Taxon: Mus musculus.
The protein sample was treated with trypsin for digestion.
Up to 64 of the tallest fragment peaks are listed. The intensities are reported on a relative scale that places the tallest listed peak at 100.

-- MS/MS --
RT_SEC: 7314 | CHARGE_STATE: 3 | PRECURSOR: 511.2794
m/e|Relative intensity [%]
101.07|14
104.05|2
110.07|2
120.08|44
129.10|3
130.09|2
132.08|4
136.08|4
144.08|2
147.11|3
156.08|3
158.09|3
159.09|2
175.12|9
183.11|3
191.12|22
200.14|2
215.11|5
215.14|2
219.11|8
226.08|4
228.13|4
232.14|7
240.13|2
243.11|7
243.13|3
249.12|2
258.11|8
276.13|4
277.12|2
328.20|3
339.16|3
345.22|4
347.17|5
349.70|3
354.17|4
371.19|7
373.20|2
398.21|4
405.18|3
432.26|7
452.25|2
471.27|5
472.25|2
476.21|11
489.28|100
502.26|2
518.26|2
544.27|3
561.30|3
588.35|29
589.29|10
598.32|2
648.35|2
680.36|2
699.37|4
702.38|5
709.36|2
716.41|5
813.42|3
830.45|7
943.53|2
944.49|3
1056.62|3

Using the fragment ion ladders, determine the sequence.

Neutral mass 1530.816 Da (precursor m/z 511.2794, 3+).

Series: y; read from: C-terminus; start: water plus a proton (19.018):
y1 175.12: +156.10 = R
y2 232.14: +57.02 = G
y3 345.22: +113.08 = L/I
y4 432.26: +87.04 = S
y5 489.28: +57.02 = G
y6 588.35: +99.07 = V
y7 716.41: +128.06 = Q
y8 830.45: +114.04 = N
y9 943.53: +113.08 = L/I
y10 1056.62: +113.09 = L/I
Going from the last y ion to the whole peptide (MH+): 475.20 = residues left unassigned

From the N-terminus, the b series, with one proton (1.007) as its origin:
b2 219.11: +218.10 = a gap that could be A + F
b3 347.17: +128.06 = Q
b4 476.21: +129.04 = E
b5 589.29: +113.08 = L/I
b6 702.38: +113.09 = L/I
b8 944.49: +242.11 = a gap that could be E + L/I, or N + Q

Partial sequence: {218.10}QELLNQVGSLGR. I and L are not distinguished.

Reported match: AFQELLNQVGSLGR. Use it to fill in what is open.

The gap of 218.10 is AF, calculated 218.106.
Calculated mass 1530.815 Da; observed 1530.816 Da.

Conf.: near certain
Peaks accounted for: Imm-Q at 101.07, Imm-F at 120.08, y1-NH3 at 158.09, y1 at 175.12, a2 at 191.12, int(LN-CO) at 200.14, y2-NH3 at 215.11, int(EL-CO) at 215.14, b2 at 219.11, int(LN) at 228.13, y2 at 232.14, int(NQ) at 243.11, int(EL) at 243.13, int(QE) at 258.11, int(FQ) at 276.13, y3-NH3 at 328.20, y3 at 345.22, b3 at 347.17, y7-H2O++ at 349.70, int(QEL) at 371.19, int(FQE) at 405.18, y4 at 432.26, y5-H2O at 471.27, y5-NH3 at 472.25, b4 at 476.21, y5 at 489.28, int(FQEL) at 518.26, a5 at 561.30, y6 at 588.35, b5 at 589.29, y12-H2O++ at 648.35, y7-NH3 at 699.37, b6 at 702.38, y7 at 716.41, y8-NH3 at 813.42, y8 at 830.45, y9 at 943.53, b8 at 944.49, y10 at 1056.62